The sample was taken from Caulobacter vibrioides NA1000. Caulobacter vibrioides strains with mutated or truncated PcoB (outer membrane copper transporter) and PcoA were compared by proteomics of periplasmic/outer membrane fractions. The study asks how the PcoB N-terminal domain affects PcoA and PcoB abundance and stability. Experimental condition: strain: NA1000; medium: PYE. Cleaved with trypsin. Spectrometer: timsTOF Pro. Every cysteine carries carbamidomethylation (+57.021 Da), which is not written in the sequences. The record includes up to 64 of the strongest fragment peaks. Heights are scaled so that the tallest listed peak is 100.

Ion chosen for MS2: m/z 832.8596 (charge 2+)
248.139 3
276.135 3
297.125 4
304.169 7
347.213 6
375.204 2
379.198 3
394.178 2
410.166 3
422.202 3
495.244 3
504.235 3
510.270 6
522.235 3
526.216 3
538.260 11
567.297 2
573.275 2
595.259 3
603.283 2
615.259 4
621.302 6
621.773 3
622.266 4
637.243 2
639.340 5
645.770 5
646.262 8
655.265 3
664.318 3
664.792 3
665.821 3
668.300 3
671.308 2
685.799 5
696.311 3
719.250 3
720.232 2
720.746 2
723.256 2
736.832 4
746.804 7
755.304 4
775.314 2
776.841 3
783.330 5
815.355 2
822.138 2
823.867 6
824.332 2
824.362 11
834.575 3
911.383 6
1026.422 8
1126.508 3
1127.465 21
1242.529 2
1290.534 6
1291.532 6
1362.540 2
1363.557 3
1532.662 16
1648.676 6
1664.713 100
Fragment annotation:
* 410.166 = y3
* 911.383 = y7
* 1026.422 = y8
* 1127.465 = y9
* 1290.534 = y10
* 645.770 = y10^2
* 783.330 = y13^2
* 304.169 = b3
* 375.204 = b4
* 538.260 = b5
* 1126.508 = b10
* 1532.662 = b13
* 637.243 = y10-NH3^2
* 621.302 = b6-H2O
* 510.270 = a5
* 823.867 = prec-H2O^2
* 824.362 = prec-NH3^2
* 1664.713 = prec
* 276.135 = int. GFA
* 1291.532 = y10 isotope
Suggested sequence: VGFAYTDTDRENYN (almost certain, 99%)
Molecular formula: C72H101N19O27
Explained intensity: 62%
Bond coverage: 9 of 13
Protein: Vitamin B12 receptor (CCNA_01826, A0A0H3C7I0)
Species: Caulobacter vibrioides
Precursor neutral mass: 1663.705 Da
Residues the ladder does not order: G2-F3, T8-R10, N12-Y13